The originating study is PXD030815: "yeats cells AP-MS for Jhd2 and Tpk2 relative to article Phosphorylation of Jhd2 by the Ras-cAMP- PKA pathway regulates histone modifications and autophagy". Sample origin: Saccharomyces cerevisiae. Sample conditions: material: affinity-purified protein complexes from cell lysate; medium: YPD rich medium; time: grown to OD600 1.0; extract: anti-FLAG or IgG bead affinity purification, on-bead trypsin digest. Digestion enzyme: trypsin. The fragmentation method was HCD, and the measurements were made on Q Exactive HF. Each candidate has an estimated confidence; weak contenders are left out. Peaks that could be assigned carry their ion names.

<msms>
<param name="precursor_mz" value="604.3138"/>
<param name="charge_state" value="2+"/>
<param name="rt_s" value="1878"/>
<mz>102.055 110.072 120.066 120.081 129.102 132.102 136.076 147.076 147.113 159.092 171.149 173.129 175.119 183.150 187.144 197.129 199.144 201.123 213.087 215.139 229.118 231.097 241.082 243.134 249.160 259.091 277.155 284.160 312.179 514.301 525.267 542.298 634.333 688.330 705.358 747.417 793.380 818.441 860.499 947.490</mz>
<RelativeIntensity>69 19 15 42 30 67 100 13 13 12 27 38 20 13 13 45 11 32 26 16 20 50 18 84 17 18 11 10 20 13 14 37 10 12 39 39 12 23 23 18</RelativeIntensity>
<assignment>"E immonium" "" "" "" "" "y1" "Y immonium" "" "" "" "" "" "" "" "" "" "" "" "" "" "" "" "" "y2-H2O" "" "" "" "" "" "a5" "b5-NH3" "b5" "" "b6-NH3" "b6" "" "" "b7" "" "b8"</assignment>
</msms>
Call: KADNIYIEEI
Match probability: 0.99
Modified residues: none
Chemical formula: C54H86N12O19
Calculated mass: 1206.6132 Da
Protein match: GMP synthase [glutamine-hydrolyzing] (GUA1, P38625)
Location: 426-435
Protein's organism: Saccharomyces cerevisiae
Cleavage: one end was not made by the enzyme
Stretches of unproven order: K1-I5